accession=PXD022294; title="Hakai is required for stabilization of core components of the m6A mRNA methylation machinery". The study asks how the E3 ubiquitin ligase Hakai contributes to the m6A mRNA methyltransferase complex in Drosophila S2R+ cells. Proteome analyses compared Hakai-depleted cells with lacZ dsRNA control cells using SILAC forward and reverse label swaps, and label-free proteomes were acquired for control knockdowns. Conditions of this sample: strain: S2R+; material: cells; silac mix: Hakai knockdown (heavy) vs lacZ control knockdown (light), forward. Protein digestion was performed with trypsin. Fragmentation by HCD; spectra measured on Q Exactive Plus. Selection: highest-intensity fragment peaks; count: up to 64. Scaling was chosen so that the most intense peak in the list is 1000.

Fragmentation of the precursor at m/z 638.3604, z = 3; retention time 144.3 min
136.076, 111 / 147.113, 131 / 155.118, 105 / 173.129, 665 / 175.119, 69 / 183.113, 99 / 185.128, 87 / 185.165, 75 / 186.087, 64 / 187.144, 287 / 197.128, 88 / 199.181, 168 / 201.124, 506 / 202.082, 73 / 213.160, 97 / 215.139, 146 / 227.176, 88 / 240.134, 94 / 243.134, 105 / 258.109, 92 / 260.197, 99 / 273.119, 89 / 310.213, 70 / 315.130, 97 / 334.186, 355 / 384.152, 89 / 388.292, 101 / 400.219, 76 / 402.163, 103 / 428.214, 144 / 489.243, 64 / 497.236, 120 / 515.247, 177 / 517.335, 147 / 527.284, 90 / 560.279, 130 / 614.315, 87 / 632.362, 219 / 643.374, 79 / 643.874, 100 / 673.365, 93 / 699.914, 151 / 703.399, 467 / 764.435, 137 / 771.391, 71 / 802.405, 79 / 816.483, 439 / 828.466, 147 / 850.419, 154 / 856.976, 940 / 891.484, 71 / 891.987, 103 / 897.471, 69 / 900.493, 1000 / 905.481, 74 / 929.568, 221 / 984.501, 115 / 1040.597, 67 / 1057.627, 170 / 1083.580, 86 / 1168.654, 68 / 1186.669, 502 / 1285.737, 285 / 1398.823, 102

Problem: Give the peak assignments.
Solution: 147.11: y1, 173.13: a2, 183.11: b2-H2O, 185.13: internal LA, 185.17: internal LV-CO, 186.09: internal GGA, 199.18: internal LL-CO, 201.12: b2, 202.08: internal SGG, 213.16: internal LV, 215.14: internal EL-CO, 227.18: internal LL, 240.13: b3-H2O, 243.13: internal EL, 258.11: internal EQ, 260.20: y2, 273.12: internal SGGA, 315.13: internal GGAE, 388.29: y3, 497.24: b6-H2O, 515.25: b6, 517.34: y4, 632.36: y5, 643.37: y11^2+, 643.87: y11^2+ 13C, 699.91: y12^2+, 703.40: y6, 764.44: y13^2+, 816.48: y7, 828.47: y15^2+, 856.98: y16^2+, 891.48: y17-H2O^2+, 891.99: y17-NH3^2+, 900.49: y17^2+, 929.57: y8, 984.50: b10, 1040.60: y9-NH3, 1057.63: y9, 1168.65: y10-H2O, 1186.67: y10, 1285.74: y11, 1398.82: y12

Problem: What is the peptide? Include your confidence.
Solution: {"LSGGAELVEQLLAN(+0.98)EKLK": "99%"}

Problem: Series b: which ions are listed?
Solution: b2, b6 and b10.

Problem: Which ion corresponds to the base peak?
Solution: You are looking at y17^2+ at m/z 900.493, which corresponds to the last 17 residues (SGGAELVEQLLANEKLK), charge 2+.